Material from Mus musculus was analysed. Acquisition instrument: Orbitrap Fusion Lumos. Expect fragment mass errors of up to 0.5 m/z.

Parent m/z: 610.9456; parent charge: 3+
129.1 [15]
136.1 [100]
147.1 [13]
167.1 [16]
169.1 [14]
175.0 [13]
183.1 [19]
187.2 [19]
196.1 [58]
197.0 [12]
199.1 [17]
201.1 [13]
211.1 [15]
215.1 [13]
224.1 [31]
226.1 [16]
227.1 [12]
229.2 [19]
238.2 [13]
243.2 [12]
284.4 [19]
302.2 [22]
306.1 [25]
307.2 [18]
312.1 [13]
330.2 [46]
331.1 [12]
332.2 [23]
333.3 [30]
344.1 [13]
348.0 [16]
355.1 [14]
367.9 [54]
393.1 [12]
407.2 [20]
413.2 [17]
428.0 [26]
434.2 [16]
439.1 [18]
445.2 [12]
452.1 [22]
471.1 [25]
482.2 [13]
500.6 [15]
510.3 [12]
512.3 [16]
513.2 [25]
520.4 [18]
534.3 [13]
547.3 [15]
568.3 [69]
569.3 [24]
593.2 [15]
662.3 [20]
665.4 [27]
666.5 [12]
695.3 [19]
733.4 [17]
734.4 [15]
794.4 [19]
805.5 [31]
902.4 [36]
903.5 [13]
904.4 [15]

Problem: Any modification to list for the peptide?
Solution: Yes, specifically phosphorylation on S2 and phosphorylation on S11.

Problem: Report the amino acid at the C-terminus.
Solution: R, that is, arginine.

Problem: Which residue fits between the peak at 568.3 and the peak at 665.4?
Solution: The two peaks differ by 97.1; this matches proline (P), residue mass 97.1.

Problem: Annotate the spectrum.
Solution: y_1 (175.0); y_4 (471.1); y_5 (568.3); y_6 (665.4); b_3-H3PO4 (224.1); b_5-H3PO4 (434.2); b_6-H3PO4 (547.3); b_7-H3PO4 (662.3); b_8-H3PO4 (733.4); y_8++ or y_9-H3PO4++ (452.1); y_9++ or b_10++ (500.6); y_5 13C (569.3); y_6 13C (666.5)

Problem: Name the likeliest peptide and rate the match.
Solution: GS(ph)PPLLDAPAS(ph)PPQAPR 0.99

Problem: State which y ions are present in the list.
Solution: y1, y4, y5 and y6.

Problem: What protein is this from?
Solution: Membrane-associated phosphatidylinositol transfer protein 3 (Pitpnm3, Q3UHE1), residues 494 to 510.